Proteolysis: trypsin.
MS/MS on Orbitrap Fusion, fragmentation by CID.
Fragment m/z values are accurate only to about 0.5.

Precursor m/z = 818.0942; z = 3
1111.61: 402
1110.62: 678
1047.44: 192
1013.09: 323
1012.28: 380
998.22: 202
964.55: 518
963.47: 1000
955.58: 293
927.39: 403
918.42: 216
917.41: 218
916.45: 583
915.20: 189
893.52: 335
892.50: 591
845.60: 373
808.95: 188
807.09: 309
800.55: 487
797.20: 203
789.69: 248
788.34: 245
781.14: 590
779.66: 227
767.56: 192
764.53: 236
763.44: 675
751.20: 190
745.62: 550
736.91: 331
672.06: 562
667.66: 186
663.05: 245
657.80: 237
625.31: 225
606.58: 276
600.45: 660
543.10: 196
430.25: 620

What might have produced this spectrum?
MNLHEYQGKQLFAEYGLPVSK
P(correct): 99%
Could also be: none in contention

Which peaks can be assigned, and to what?
ion	m/z
y4	430.25
y6	600.45
y7	763.44
y8	892.50
y9	963.47
y10	1110.62
y18++	1047.44
b5	625.31
b6	788.34
b7	916.45
b11++	672.06
b12++	745.62
b13++	781.14
b14++	845.60
b15++	927.39
b16++	955.58
b17++	1012.28
b11-H2O++	663.05
y7 isotope	764.53
y8 isotope	893.52
b7 isotope	917.41
y9 isotope	964.55
y10 isotope	1111.61

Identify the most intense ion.
It is y9 at m/z 963.47: the last 9 residues (AEYGLPVSK), charge 1+.

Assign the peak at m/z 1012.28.
The peak at m/z 1012.28 is assigned to b17++, which represents the first 17 residues (MNLHEYQGKQLFAEYGL), charge 2+.

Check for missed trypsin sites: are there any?
The number of missed sites is 1: after K9.